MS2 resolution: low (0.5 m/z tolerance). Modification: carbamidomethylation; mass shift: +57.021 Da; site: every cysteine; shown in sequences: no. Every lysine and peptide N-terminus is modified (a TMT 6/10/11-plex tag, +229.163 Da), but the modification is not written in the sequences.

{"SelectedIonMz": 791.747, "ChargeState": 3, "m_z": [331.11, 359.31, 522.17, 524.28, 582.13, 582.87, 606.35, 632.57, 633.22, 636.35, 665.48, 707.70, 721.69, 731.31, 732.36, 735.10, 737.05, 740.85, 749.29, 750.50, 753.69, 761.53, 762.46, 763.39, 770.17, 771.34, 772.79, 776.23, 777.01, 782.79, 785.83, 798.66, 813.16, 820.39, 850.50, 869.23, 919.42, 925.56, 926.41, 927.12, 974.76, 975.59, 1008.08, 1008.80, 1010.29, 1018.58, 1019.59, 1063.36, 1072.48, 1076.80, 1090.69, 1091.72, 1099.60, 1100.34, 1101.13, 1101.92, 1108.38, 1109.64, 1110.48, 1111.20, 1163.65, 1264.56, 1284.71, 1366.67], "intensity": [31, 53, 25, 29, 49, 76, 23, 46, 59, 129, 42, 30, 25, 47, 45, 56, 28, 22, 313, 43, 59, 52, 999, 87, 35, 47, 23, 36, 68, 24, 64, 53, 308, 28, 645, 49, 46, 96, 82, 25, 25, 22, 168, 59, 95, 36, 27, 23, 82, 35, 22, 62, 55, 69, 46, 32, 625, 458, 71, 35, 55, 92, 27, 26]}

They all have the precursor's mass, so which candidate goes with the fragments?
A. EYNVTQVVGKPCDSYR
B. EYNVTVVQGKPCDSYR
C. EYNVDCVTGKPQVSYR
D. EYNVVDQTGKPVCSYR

Which one? C, EYNVDCVTGKPQVSYR. Series b and y, matched ions: 13 for A, 12 for B, 23 for C and 12 for D.

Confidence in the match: 0.99
Peak assignments:
- 524.28: y4
- 749.29: y6
- 1163.65: y8
- 1264.56: y9
- 762.46: y11(2+)
- 1008.08: y15(2+)
- 522.17: b2
- 636.35: b3
- 850.50: b5
- 1010.29: b6
- 1109.64: b7
- 813.16: b10(2+)
- 925.56: b12(2+)
- 1018.58: b14(2+)
- 731.31: y6-H2O
- 331.11: a1
- 1110.48: b7 M+1